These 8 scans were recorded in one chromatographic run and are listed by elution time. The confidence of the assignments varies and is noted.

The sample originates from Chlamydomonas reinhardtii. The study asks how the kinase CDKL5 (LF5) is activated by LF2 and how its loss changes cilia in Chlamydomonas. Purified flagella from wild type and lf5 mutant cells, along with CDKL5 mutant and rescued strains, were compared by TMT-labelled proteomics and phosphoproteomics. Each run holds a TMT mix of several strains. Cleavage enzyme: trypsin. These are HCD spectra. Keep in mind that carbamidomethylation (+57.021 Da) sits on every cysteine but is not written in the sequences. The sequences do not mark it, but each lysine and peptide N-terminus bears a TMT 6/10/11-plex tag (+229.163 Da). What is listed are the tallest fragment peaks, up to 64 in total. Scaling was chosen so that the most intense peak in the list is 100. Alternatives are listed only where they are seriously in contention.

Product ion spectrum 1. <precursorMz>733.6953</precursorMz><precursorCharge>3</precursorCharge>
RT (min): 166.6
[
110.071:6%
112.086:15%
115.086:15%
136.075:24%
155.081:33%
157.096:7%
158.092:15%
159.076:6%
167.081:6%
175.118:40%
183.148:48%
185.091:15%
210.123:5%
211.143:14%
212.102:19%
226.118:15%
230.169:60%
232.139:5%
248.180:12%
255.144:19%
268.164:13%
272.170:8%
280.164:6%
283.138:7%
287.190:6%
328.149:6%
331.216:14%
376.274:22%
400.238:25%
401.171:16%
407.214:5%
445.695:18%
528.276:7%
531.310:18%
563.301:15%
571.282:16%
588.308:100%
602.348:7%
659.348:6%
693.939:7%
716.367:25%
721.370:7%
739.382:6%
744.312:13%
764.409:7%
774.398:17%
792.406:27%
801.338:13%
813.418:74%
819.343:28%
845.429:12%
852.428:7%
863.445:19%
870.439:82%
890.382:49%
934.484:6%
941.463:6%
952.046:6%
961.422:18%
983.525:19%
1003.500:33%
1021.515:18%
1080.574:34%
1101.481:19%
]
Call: TS(ph)YTGAAASPLGPGAPSATGR
Match confidence: almost certain, 98%
Molecular formula: C88[13C]4H149N25[15N]O34P | Calculated mass: 2198.0572 Da | Share of listed intensity explained: 79% | Bond coverage: 13 of 20 | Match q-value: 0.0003 | Protein match: Uncharacterized protein (CHLRE_17g742000v5, A0A2K3CRU7) | Residues: 583-603
Explained peaks: imm R-NH3 112.086 | imm Y 136.075 | internal GP 155.081 | internal SP-CO 157.096 | y1-NH3 158.092 | internal TG 159.076 | internal SP-H2O 167.081 | y1 175.118 | internal PL-CO 183.148 | internal SP 185.091 | internal PL 211.143 | internal GPG 212.102 | internal PGA 226.118 | intact tag 230.169 | y2 232.139 | internal PLG 268.164 | internal GPGA 283.138 | b1 331.216 | b2-H3PO4 400.238 | y9++ 407.214 | b3-H3PO4 563.301 | y6-NH3 571.282 | y6 588.308 | y7 659.348 | y8 716.367 | b5-H3PO4 721.370 | b4-H2O 744.312 | b6-H3PO4 792.406 | b5-H2O 801.338 | y9 813.418 | b5 819.343 | y10-H2O 852.428 | b7-H3PO4 863.445 | y10 870.439 | b6 890.382 | b8-H3PO4 934.484 | b7 961.422 | y11 983.525 | b9-H3PO4 1021.515 | y12 1080.574 | b9-H2O 1101.481

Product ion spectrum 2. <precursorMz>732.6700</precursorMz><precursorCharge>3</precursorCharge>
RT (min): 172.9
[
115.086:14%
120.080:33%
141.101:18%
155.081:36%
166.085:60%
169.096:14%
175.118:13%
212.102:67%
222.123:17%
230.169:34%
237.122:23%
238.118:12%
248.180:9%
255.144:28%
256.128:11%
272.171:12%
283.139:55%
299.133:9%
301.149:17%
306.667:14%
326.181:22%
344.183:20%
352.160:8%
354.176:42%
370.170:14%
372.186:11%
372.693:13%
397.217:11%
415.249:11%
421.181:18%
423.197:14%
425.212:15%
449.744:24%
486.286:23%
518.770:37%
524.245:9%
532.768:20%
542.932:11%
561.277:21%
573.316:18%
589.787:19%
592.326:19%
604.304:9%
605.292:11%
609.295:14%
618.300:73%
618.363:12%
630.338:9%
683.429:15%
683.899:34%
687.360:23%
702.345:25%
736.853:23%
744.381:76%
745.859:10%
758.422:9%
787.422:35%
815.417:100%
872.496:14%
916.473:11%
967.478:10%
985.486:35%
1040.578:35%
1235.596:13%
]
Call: GGAASGGGATS(ph)PGGGPASPGGAAAF
Match confidence: more likely than not, 65%
Not ruled out: GGAASGGGATSPGGGPAS(ph)PGGAAAF [less likely, 25%]
Protein match: Uncharacterized protein (CHLRE_09g401650v5, A8J1I7) | Residues: 248-272
Explained peaks for the leading candidate: imm F 120.080 | y1 166.085 | internal PGG 212.102 | intact tag 230.169 | y2 237.122 | internal PAS-H2O 238.118 | internal PAS 256.128 | internal GGPA 283.139 | internal SPGG 299.133 | internal PGGAA 354.176 | b3 415.249 | internal PGGAAA 425.212 | b4 486.286 | b5 573.316 | b6 630.338 | b7 687.360 | b8 744.381 | a9 787.422 | b9 815.417 | b10 916.473 | b11-H3PO4 985.486

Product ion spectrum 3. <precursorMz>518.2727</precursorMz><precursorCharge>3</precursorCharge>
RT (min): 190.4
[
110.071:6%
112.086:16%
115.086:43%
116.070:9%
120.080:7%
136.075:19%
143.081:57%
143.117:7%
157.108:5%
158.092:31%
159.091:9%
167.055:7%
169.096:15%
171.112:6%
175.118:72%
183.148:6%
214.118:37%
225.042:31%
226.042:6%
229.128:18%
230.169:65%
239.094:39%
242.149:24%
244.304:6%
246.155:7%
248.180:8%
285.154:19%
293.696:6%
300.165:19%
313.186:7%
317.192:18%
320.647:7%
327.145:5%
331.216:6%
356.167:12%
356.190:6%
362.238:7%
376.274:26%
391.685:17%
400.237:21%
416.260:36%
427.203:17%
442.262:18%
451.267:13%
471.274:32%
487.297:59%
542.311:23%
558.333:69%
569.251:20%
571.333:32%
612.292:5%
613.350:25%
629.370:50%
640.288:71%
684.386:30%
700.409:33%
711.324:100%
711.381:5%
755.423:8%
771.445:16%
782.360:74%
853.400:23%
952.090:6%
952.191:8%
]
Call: TS(ph)AAAAAAAAAVAAR
Match confidence: almost certain, 98%
Molecular formula: C59[13C]4H111N19[15N]O23P | Calculated mass: 1551.7973 Da | Share of listed intensity explained: 77% | Bond coverage: 13 of 14 | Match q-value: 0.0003 | Protein match: Polycystin cation channel PKD1/PKD2 domain-containing protein (CHLRE_12g539650v5, A0A2K3D706) | Residues: 4192-4206
Explained peaks: imm R-NH3 112.086 | internal AA-CO 115.086 | internal AA 143.081 | internal AV-CO 143.117 | y1-H2O 157.108 | y1-NH3 158.092 | internal AV 171.112 | y1 175.118 | internal AAA 214.118 | y2-NH3 229.128 | intact tag 230.169 | internal AAV 242.149 | y2 246.155 | internal AAAA 285.154 | y3-NH3 300.165 | internal AAAV 313.186 | y3 317.192 | b1 331.216 | b2-H3PO4 400.237 | y4 416.260 | b3-H3PO4 471.274 | y5 487.297 | b4-H3PO4 542.311 | y6 558.333 | b3 569.251 | a4 612.292 | b5-H3PO4 613.350 | y7 629.370 | b4 640.288 | b6-H3PO4 684.386 | y8 700.409 | b5 711.324 | b7-H3PO4 755.423 | y9 771.445 | b6 782.360 | b7 853.400

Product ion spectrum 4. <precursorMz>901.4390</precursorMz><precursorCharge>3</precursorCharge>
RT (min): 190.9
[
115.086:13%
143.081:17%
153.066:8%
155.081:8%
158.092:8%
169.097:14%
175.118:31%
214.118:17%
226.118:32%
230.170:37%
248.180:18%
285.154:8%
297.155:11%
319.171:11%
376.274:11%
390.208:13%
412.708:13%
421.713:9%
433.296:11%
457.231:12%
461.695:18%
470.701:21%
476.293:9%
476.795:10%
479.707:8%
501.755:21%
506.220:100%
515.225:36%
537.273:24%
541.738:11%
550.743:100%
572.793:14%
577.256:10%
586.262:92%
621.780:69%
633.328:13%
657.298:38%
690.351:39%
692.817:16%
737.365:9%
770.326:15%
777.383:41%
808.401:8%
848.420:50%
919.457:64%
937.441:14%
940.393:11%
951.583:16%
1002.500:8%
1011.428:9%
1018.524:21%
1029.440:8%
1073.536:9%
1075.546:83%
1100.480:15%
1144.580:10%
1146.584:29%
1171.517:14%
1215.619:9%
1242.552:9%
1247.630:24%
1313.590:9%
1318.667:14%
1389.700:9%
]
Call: S(ph)ASNTSTAAAAAAATAGVAASGGSVAGSR
Match confidence: about even, 50%
Not ruled out: SAS(ph)NTSTAAAAAAATAGVAASGGSVAGSR [less likely, 25%]; SASNT(ph)STAAAAAAATAGVAASGGSVAGSR [less likely, 20%]
Protein match: Uncharacterized protein (CHLRE_16g674600v5, A0A2K3CVH4) | Residues: 588-616
Explained peaks for the leading candidate: y1-NH3 158.092 | y1 175.118 | internal AAA 214.118 | intact tag 230.170 | internal AAAA 285.154 | y3 319.171 | y4 390.208 | y7 633.328 | y8 690.351 | b5 770.326 | y9 777.383 | y10 848.420 | y11 919.457 | b7-H2O 940.393 | b9-H3PO4 1002.500 | b8-H2O 1011.428 | y12 1018.524 | b8 1029.440 | b10-H3PO4 1073.536 | y13 1075.546 | b9 1100.480 | b11-H3PO4 1144.580 | y14 1146.584 | b10 1171.517 | b12-H3PO4 1215.619 | b11 1242.552 | y15 1247.630 | b12 1313.590 | y16 1318.667 | y17 1389.700

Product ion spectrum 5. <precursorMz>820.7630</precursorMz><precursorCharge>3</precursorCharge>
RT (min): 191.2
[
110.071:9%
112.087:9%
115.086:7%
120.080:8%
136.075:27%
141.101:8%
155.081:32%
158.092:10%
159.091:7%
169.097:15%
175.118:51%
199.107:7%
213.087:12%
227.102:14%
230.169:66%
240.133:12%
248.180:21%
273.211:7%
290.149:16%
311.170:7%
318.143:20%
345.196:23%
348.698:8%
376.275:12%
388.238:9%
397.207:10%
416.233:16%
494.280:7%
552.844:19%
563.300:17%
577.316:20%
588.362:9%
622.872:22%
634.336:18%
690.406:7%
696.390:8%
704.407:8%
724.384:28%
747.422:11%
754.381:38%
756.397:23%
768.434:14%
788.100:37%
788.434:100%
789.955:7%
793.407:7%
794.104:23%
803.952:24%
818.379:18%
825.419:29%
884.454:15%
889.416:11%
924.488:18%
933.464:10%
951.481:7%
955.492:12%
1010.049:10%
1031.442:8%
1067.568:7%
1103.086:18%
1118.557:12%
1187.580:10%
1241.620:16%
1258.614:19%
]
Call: DAFALKAS(ph)YAGAPAAAAAER
Match confidence: almost certain, 99%
Molecular formula: C101[13C]8H173N26[15N]2O34P | Calculated mass: 2459.2616 Da | Share of listed intensity explained: 56% | Bond coverage: 12 of 19 | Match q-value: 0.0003 | Protein match: C2 domain-containing protein (CHLRE_06g254850v5, A0A2K3DM86) | Residues: 204-223
Explained peaks: imm R-NH3 112.087 | imm F 120.080 | imm Y 136.075 | y1-NH3 158.092 | y1 175.118 | intact tag 230.169 | internal APA 240.133 | internal AFA 290.149 | internal APAA 311.170 | b1 345.196 | a2 388.238 | b2 416.233 | b6++ 552.844 | b3 563.300 | b7++ 588.362 | b8-H3PO4++ 622.872 | b4 634.336 | b9-H3PO4++ 704.407 | b5 747.422 | y8 756.397 | b11-H3PO4++ 768.434 | precursor-H3PO4+++ 788.100 | precursor-H3PO4+++ isotope 788.434 | b12-H3PO4++ 803.952 | y10 884.454 | y11 955.492 | y12 1118.557 | y13-H3PO4 1187.580 | y14-H3PO4 1258.614

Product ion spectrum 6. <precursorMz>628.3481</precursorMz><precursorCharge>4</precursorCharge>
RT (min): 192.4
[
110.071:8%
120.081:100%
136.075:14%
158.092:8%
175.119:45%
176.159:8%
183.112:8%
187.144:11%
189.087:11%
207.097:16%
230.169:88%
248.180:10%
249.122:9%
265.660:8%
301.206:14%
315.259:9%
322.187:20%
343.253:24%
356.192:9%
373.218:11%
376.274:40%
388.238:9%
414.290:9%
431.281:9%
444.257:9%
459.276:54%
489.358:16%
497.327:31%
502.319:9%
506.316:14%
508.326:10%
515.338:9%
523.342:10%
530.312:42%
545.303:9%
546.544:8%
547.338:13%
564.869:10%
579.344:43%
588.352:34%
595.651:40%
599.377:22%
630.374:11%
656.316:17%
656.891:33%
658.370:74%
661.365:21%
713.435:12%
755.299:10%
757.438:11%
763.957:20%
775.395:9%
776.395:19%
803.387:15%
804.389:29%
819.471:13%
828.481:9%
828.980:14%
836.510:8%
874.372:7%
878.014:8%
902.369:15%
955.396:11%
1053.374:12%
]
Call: TGAAQVETLDS(ph)LKLTAPTR
Match confidence: almost certain, 99%
Molecular formula: C100[13C]8H187N26[15N]2O37P | Calculated mass: 2509.3559 Da | Share of listed intensity explained: 42% | Bond coverage: 11 of 18 | Protein match: Cilia- and flagella-associated protein 45 (CFAP45, A8I9E8) | Residues: 30-48
Explained peaks: y1-NH3 158.092 | y1 175.119 | intact tag 230.169 | y3-NH3 356.192 | y3 373.218 | b2 388.238 | a3 431.281 | y4 444.257 | b3 459.276 | a4 502.319 | y7++ 508.326 | b4 530.312 | y5 545.303 | y8++ 564.869 | y9-H3PO4++ 599.377 | a5 630.374 | y10-H3PO4++ 656.891 | b5 658.370 | y11-H3PO4++ 713.435 | b6 757.438 | y12-H3PO4++ 763.957 | y13-H3PO4++ 828.481 | y13-H3PO4++ isotope 828.980

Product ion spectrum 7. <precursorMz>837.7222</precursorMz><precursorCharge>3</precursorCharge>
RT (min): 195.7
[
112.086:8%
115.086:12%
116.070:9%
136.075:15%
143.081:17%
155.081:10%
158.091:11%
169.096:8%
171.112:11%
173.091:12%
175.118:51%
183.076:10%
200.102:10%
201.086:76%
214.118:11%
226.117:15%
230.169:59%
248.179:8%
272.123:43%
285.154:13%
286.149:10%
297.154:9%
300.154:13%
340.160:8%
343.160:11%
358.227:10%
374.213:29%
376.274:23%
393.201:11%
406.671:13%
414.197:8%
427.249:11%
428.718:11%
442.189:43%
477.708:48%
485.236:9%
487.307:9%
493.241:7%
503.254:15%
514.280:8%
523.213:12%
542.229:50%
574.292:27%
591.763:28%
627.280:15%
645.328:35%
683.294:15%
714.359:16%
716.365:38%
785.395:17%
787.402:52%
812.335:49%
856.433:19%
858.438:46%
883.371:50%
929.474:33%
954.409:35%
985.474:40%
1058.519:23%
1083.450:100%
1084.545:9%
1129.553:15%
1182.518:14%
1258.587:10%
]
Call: QS(ph)SAEAAEVAEAEAAAAAAEAQR
Match confidence: more likely than not, 75%
Not ruled out: QSS(ph)AEAAEVAEAEAAAAAAEAQR [less likely, 25%]
Protein match: adenylate kinase (CHLRE_06g249900v5, A8HYW3) | Residues: 1087-1109
Explained peaks for the leading candidate: imm R-NH3 112.086 | internal AA-CO 115.086 | internal AA 143.081 | y1-NH3 158.091 | internal VA 171.112 | internal AE-CO 173.091 | y1 175.118 | internal AE-H2O 183.076 | internal AQ 200.102 | internal AE 201.086 | internal AAA 214.118 | intact tag 230.169 | internal AEA 272.123 | internal AAAA 285.154 | y2-NH3 286.149 | internal AEV 300.154 | internal AEAA 343.160 | b1 358.227 | y3 374.213 | b2-H3PO4 427.249 | y4 503.254 | b3-H3PO4 514.280 | y5 574.292 | y6 645.328 | b4 683.294 | b5-H3PO4 714.359 | y7 716.365 | b6-H3PO4 785.395 | y8 787.402 | b5 812.335 | b7-H3PO4 856.433 | y9 858.438 | b6 883.371 | y10 929.474 | b7 954.409 | b8-H3PO4 985.474 | y11 1058.519 | b8 1083.450 | b9-H3PO4 1084.545 | y12 1129.553 | b9 1182.518 | y13 1258.587

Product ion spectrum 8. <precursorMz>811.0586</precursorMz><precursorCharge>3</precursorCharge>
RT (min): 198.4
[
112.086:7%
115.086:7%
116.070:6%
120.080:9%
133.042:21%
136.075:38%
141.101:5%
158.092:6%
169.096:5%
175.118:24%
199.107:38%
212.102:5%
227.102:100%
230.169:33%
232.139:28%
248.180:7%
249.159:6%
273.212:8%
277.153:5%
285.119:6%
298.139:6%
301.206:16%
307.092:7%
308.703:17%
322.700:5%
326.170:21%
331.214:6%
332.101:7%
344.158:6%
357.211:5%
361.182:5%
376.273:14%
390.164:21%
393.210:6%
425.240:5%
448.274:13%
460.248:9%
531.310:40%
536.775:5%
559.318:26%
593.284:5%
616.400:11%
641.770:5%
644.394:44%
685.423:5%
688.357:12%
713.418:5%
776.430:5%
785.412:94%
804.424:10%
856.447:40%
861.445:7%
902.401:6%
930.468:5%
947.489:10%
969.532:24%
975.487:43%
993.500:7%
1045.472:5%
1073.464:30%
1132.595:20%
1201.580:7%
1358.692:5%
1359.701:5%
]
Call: AFT(ph)LCGNPEYLAPEVVEGR
Match confidence: almost certain, 99%
Molecular formula: C102[13C]4H165N25[15N]O35PS | Calculated mass: 2430.1494 Da | Share of listed intensity explained: 86% | Bond coverage: 14 of 18 | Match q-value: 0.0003 | Protein match: protein-serine/threonine phosphatase (CHLRE_10g443550v5, A0A2K3DAN5) | Residues: 918-936
Explained peaks: imm R-NH3 112.086 | imm F 120.080 | imm C(cam) 133.042 | imm Y 136.075 | internal AP-CO 141.101 | y1-NH3 158.092 | internal AP 169.096 | y1 175.118 | internal PE-CO 199.107 | internal NP 212.102 | internal PE 227.102 | intact tag 230.169 | y2 232.139 | internal YL-CO 249.159 | a1 273.212 | internal YL 277.153 | internal APE 298.139 | b1 301.206 | internal PEV 326.170 | internal CGN 332.101 | y3-NH3 344.158 | y3 361.182 | internal PEY 390.164 | y7++ 393.210 | internal PEVV 425.240 | b2 448.274 | y4 460.248 | b3-H3PO4 531.310 | y5 559.318 | b4-H3PO4 644.394 | y6 688.357 | y7 785.412 | b5-H3PO4 804.424 | y8 856.447 | b6-H3PO4 861.445 | b5 902.401 | y9 969.532 | b7-H3PO4 975.487 | a7 1045.472 | b7 1073.464 | y10 1132.595 | b9-H3PO4 1201.580 | y12 1358.692 | y12 isotope 1359.701